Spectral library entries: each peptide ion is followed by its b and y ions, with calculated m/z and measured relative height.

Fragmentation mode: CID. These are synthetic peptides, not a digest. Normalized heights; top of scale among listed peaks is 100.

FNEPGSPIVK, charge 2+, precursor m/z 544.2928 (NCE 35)
246.181 2 y2
262.119 30 b2
349.216 3 y7++
391.161 48 b3
413.737 2 y8++
456.318 10 y4
470.759 3 y9++
488.214 4 b4
600.372 7 y6
632.267 3 b6
697.424 100 y7
826.467 21 y8
940.510 1 y9
941.473 4 b9

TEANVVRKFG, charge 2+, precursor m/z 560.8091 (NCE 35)
223.108 13 y2
231.098 21 b2
302.135 8 b3
303.690 2 y5++
351.203 8 y3
353.224 2 y6++
385.711 7 b7++
410.245 10 y7++
416.178 7 b4
445.764 100 y8++
449.759 6 b8++
507.304 58 y4
510.285 24 y9++
515.246 18 b5
523.293 86 b9++
606.372 44 y5
614.314 5 b6
705.441 22 y6
770.416 12 b7
819.484 23 y7
890.521 36 y8
898.510 23 b8

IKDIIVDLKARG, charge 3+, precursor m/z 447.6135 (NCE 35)
216.140 1 y4++
242.186 7 b2
272.682 52 y5++
303.178 13 y3
330.195 2 y6++
341.729 4 b6++
357.213 4 b3
379.730 9 y7++
399.242 1 b7++
431.272 15 y4
436.272 16 y8++
470.297 2 b4
492.814 15 y9++
544.357 2 y5
550.327 100 y10++
555.350 2 b10++
583.381 6 b5
614.375 35 y11++
633.401 5 b11++
659.383 5 y6
682.450 2 b6
758.452 4 y7
797.477 15 b7
871.536 1 y8

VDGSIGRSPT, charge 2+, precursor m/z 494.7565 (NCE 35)
215.103 9 b2
217.118 17 y2
272.124 6 b3
304.150 8 y3
315.682 6 y6++
359.156 9 b4
386.701 2 b8++
387.709 14 y8++
435.227 36 b9++
445.222 20 y9++
460.251 15 y4
472.240 47 b5
517.273 100 y5
529.262 5 b6
630.357 35 y6
685.363 17 b7
717.389 8 y7
772.395 24 b8
774.410 34 y8
869.448 3 b9
889.437 6 y9

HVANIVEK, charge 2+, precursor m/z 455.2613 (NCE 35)
147.113 8 y1
237.135 34 b2
244.658 16 y4++
276.155 14 y2
308.172 2 b3
317.687 3 b6++
337.198 2 y6++
375.224 6 y3
382.208 2 b7++
386.732 1 y7++
422.215 13 b4
488.308 2 y4
535.299 23 b5
602.351 9 y5
634.367 39 b6
673.388 100 y6
763.410 32 b7
772.456 60 y7

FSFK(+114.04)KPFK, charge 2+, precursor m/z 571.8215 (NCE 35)
235.108 8 b2
260.168 1 y4++
294.181 4 y2
376.708 1 b5++
381.237 4 y5++
391.234 43 y3
425.235 3 b6++
454.771 100 y6++
498.769 74 b7++
519.329 33 y4
624.314 36 b4
752.409 13 b5
761.467 31 y5
849.462 5 b6
908.535 29 y6
995.567 8 y7
996.530 27 b7

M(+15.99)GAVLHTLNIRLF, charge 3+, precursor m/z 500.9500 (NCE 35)
205.064 24 b2
276.101 24 b3
313.160 12 b6++
331.703 18 y5++
363.684 18 b7++
375.170 12 b4
388.245 12 y6++
420.226 12 b8++
435.271 18 y3
438.769 12 y7++
477.247 12 b9++
507.298 12 y8++
548.355 24 y4
563.840 47 y9++
613.374 82 y10++
625.313 6 b6
648.893 41 y11++
662.398 65 y5
668.382 35 b12++
677.404 100 y12++
775.482 18 y6
876.530 24 y7

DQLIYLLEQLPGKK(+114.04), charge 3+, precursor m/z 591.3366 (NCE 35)
244.093 22 b2
261.156 15 y1
272.166 15 y4++
328.708 3 y5++
357.177 18 b3
389.251 1 y2
392.737 3 y6++
446.272 5 y3
457.259 54 y7++
470.261 20 b4
513.801 16 y8++
543.325 100 y4
570.343 21 y9++
651.874 62 y10++
656.409 6 y5
708.417 53 y11++
746.408 9 b6
756.427 54 b13++
764.958 69 y12++
784.468 6 y6
828.988 2 y13++
859.492 40 b7
913.510 13 y7
988.535 4 b8
1116.594 13 b9
1229.678 4 b10
1383.752 1 b12

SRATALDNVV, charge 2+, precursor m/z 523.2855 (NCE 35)
415.212 3 b8++
446.225 3 y4
464.746 100 b9++
487.262 1 b5
600.346 5 b6
715.373 2 b7
829.416 5 b8
928.485 4 b9

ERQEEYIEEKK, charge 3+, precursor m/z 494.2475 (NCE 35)
147.113 3 y1
267.150 2 y4++
275.208 40 y2
286.151 3 b2
323.692 25 y5++
336.651 3 b5++
404.250 37 y3
405.224 63 y6++
414.210 5 b3
418.183 17 b6++
469.745 12 y7++
474.725 13 b7++
533.293 100 y4
534.266 25 y8++
539.246 15 b8++
543.252 23 b4
603.767 18 b9++
646.377 67 y5
667.815 5 b10++
672.295 75 b5
809.440 25 y6
835.358 62 b6
948.442 17 b7
1077.485 7 b8
1206.527 3 b9

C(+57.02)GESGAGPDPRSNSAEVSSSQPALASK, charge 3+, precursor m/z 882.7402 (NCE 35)
305.182 2 y3
347.102 4 b3
418.266 2 y4
434.134 2 b4
488.259 2 y10++
489.303 2 y5
542.727 2 b11++
562.193 5 b6
586.356 14 y6
602.314 2 y12++
619.214 4 b7
637.833 2 y13++
643.265 2 b13++
686.781 2 b14++
714.414 5 y7
716.267 2 b8
722.299 5 b15++
738.370 3 y15++
786.821 9 b16++
801.446 14 y8
831.294 34 b9
836.355 23 b17++
859.937 5 y17++
888.479 2 y9
908.463 100 y18++
923.387 4 b19++
966.903 3 b20++
975.511 27 y10
1014.503 9 y20++
1030.932 11 b21++
1043.014 29 y21++
1074.579 10 y11
1078.533 8 y22++
1079.459 6 b22++
1084.448 2 b11
1107.043 7 y23++
1114.977 1 b23++
1150.559 13 y24++
1171.480 5 b12
1203.622 5 y12
1207.038 7 b25++
1215.081 2 y25++
1250.554 2 b26++
1274.659 3 y13
1361.691 2 y14

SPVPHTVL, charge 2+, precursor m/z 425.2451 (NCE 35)
132.102 11 y1
185.092 22 b2
231.170 9 y2
235.142 2 y4++
284.160 41 b3
310.164 16 b6++
332.218 4 y3
333.203 30 y6++
359.698 100 b7++
381.213 2 b4
381.729 43 y7++
469.277 5 y4
518.272 8 b5
566.330 96 y5
619.320 14 b6
665.398 38 y6
718.388 32 b7
762.451 1 y7